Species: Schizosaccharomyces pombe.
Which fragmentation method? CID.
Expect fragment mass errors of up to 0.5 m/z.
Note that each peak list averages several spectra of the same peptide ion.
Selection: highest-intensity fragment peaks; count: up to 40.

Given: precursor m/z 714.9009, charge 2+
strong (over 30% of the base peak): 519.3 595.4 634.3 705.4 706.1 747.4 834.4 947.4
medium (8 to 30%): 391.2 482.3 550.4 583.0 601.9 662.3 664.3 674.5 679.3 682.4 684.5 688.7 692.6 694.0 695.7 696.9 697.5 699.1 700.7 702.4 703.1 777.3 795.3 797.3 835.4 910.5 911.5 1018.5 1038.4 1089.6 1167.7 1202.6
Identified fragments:
391.2: y_3 +EDK
519.3: y_5 +GA
634.3: y_6 +D
747.4: y_7 +I
834.4: y_8 +S
947.4: y_9 +I
1018.5: y_10 +A
1089.6: y_11 +A
1202.6: y_12 +I
601.9: y_12^2
482.3: b_5
595.4: b_6 +I
682.4: b_7 +S
910.5: b_9 +ID
1167.7: b_12 +GAE
706.1: prec-H2O^2
835.4: y_8 M+1
911.5: b_9 M+1
Call: LLIAAISIDGAEDK (very high)
Modified residues: none; Matched intensity: 61%; From protein: Uncharacterized protein C1778.05c (SPBC1778.05c, Q9Y7J2); Organism: Schizosaccharomyces pombe; Residues the ladder does not order: G10-A11, D13-K14